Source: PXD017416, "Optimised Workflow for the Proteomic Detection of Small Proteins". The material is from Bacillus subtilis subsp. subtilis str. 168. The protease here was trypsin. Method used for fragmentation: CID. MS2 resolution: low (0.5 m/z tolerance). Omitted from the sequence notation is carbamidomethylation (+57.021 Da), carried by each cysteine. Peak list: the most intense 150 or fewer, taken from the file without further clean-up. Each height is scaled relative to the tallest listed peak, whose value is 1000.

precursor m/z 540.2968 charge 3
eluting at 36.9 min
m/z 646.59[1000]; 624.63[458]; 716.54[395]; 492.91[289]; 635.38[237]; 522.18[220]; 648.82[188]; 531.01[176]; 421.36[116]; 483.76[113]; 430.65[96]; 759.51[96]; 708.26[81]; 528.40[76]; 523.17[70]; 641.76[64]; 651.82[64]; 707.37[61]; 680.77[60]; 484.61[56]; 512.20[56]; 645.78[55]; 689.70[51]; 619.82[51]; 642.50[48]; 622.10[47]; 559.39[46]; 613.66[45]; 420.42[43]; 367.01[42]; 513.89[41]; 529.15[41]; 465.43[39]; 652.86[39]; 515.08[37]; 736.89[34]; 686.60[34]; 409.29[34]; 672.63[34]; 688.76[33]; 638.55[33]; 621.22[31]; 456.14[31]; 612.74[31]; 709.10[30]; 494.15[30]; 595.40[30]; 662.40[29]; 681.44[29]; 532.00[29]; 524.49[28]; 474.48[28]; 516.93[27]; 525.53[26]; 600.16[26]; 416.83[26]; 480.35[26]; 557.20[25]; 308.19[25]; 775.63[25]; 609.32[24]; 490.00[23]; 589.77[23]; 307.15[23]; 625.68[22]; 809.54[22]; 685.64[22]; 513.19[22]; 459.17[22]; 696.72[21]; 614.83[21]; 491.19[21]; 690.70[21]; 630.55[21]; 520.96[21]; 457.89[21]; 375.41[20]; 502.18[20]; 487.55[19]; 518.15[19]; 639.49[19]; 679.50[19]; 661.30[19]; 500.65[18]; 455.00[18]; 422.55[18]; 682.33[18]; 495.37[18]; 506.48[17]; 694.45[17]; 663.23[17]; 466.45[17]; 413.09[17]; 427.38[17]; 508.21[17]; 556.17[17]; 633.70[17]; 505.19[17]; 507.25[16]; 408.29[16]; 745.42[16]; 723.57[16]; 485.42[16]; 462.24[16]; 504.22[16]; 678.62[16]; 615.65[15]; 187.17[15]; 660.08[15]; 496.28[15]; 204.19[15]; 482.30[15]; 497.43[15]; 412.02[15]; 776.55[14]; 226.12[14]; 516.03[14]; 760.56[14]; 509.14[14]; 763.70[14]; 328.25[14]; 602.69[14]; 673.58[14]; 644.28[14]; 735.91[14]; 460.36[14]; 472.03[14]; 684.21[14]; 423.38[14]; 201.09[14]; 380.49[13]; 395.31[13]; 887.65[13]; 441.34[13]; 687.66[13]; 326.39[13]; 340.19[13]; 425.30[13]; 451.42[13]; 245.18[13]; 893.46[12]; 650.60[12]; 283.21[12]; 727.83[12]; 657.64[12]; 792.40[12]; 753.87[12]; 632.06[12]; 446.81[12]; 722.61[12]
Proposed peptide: THGPELPQSIELIGK (prob. 99%)
Calculated monoisotopic mass: 1617.8726 Da; Precursor error: -2.5 ppm; Intensity explained: 21%; Bonds covered: 5 of 14; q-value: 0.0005; Source protein: Glutamate--tRNA ligase (gltX, P22250); Residues: 459-473; Protein's organism: Bacillus subtilis; Neutral mass: 1617.869 Da
Peak annotations: b8^2 = 430.65, y9-H2O^2 = 483.76, y9^2 = 492.91, b5 = 522.18, b5 isotope = 523.17, b10^2 = 531.01, y5 = 559.39, b6 = 635.38, b13^2 = 708.26, y7 or y14^2 = 759.51